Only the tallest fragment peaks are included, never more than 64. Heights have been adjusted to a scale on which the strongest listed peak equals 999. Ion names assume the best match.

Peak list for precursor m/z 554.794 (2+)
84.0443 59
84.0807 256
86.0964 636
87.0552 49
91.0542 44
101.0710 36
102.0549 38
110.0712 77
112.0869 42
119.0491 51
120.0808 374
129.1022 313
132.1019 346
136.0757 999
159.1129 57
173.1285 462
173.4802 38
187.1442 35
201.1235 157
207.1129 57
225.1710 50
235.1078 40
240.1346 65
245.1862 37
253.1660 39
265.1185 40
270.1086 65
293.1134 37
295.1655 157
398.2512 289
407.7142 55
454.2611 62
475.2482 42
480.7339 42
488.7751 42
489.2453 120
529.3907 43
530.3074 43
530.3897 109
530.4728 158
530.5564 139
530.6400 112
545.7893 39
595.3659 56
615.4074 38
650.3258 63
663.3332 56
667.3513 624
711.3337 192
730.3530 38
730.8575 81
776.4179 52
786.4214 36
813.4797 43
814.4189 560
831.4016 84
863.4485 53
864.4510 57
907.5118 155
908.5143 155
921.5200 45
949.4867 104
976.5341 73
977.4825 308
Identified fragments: {"y_1 +L": 132.1019, "y_2 +Y": 295.1655, "y_6": 711.3337, "b_3 +RLQ": 398.2512, "b_6 +PGD": 667.3513, "b_7 +F": 814.4189, "b_7^2+": 407.7142, "b_8 +Y": 977.4825, "b_8^2+": 489.2453, "b_2-17": 253.1660, "b_6-17": 650.3258, "b_8-17^2+": 480.7339, "a_7": 786.4214, "a_8": 949.4867, "precursor-18^2+": 545.7893, "int. PGD": 270.1086, "imm(Q-17)": 84.0443, "imm(L/I)": 86.0964, "imm(Q)": 101.0710, "imm(R-17)": 112.0869, "imm(F)": 120.0808, "imm(Y)": 136.0757}
Sequence: RLQPGDFYL - 98%
PTMs: none | Chemical formula: C52H77N13O14 | Calculated mass: 1107.5713 Da | Share of listed intensity explained: 59% | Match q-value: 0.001 | From protein: Pleckstrin homology domain-containing family G member 4B (PLEKHG4B, Q96PX9) | Residues: 113-121 | Taxon: Homo sapiens | Neutral mass: 1107.573 Da | Residues whose order the peaks leave open: R1-Q3, P4-D6

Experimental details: The sample comes from Homo sapiens. Take into account that no protease digestion was applied to these peptides. Fragment spectra were generated by HCD and measured on Orbitrap Fusion.